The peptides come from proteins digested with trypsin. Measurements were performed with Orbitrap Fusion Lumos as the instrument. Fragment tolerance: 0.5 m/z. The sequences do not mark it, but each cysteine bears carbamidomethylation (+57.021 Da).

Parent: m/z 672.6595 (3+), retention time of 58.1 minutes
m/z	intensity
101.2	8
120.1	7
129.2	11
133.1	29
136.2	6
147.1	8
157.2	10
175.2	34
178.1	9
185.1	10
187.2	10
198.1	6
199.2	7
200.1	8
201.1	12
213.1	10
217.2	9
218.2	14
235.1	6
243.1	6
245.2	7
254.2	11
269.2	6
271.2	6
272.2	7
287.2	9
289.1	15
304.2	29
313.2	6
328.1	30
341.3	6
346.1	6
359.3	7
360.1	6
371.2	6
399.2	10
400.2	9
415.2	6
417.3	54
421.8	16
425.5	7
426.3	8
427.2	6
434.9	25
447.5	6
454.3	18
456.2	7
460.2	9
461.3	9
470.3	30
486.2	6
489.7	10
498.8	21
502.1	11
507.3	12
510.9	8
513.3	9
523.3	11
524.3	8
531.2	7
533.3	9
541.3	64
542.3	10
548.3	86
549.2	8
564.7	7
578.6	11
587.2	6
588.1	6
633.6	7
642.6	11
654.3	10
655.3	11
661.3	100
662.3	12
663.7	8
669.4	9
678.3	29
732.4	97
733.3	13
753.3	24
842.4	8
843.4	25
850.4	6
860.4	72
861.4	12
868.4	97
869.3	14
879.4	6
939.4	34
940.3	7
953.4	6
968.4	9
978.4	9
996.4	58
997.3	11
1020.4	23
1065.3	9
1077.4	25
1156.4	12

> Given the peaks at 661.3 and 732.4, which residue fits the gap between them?
For a gap of 71.1, the match is alanine (A), with residue mass 71.0.

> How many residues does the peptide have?
Its length is 18 residues.

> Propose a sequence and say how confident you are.
RPSLSPDDAGCQALMIER
Conf.: 99%
Next best: nothing close

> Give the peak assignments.
661.3 [y5], 732.4 [y6], 868.4 [b8], 548.3 [y4], 860.4 [y7], 541.3 [b5], 996.4 [b10], 417.3 [y3], 175.2 [y1], 939.4 [b9], 470.3 [b9(2+)], 678.3 [b13(2+)], 304.2 [y2], 843.4 [y7-17], 434.9 [b8(2+)], 1077.4 [y9], 753.3 [b7], 1020.4 [y8], 498.8 [b10(2+)], 454.3 [b4], 869.3 [b8 iso1], 733.3 [y6 iso1], 861.4 [y7 iso1], 662.3 [y5 iso1], 578.6 [b11(2+)], 523.3 [b5-18], 254.2 [b2], 997.3 [b10 iso1], 489.7 [b10-18(2+)], 542.3 [b5 iso1], 399.2 [y3-18], 513.3 [a5], 461.3 [b9-18(2+)], 978.4 [b10-18], 669.4 [b13-18(2+)], 426.3 [a4], 842.4 [y7-18], 510.9 [y8(2+)], 549.2 [y4 iso1], 531.2 [y4-17], 940.3 [b9 iso1], 341.3 [b3], 850.4 [b8-18], 313.2 [a3], 271.2 [b5(2+)]

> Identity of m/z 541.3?
m/z 541.3 corresponds to b5, i.e. the first 5 residues (RPSLS), charge 1+.